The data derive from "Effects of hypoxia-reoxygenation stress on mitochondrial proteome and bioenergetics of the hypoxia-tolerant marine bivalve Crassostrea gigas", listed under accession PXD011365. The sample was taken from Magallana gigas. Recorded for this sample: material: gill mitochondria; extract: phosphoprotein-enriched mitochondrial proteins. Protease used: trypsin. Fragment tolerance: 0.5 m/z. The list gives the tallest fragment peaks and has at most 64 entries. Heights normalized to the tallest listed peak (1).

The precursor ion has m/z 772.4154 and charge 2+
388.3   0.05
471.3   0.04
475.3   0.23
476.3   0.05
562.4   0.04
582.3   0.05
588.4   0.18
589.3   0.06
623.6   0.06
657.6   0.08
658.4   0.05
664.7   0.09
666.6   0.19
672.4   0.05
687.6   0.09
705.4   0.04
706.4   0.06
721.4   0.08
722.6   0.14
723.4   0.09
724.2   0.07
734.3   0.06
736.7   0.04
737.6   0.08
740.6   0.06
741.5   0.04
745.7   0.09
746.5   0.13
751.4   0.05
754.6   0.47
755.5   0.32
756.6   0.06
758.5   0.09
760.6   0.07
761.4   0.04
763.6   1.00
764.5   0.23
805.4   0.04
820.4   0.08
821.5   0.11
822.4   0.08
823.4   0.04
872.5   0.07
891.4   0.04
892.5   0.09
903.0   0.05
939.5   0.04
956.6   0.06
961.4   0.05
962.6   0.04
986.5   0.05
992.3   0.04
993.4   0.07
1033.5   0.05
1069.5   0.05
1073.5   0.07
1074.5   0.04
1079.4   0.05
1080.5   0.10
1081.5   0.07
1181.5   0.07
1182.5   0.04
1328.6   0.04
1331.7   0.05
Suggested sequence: VLGSNSNNGLLSNVR
Estimated confidence: high
Modified residues: none | Elemental formula: C63H110N22O23 | Calculated mass: 1542.8114 Da | Share of listed intensity explained: 38% | Backbone bonds with an ion: 8 of 14 | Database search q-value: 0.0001 | Order not shown by the fragments: V1-L2, G3-N5, G9-L10, N13-R15
Assignments:
388.3 y3+
471.3 b5+
475.3 y4+
476.3 y4+ isotope
588.4 y5+
589.3 y5+ isotope
666.6 y13++
672.4 b7+
758.5 y7+
763.6 p-H2O++
872.5 y8+
939.5 b10-NH3+
956.6 b10+
986.5 y9+
1069.5 b11+
1073.5 y10+
1074.5 y10+ isotope
1331.7 y13+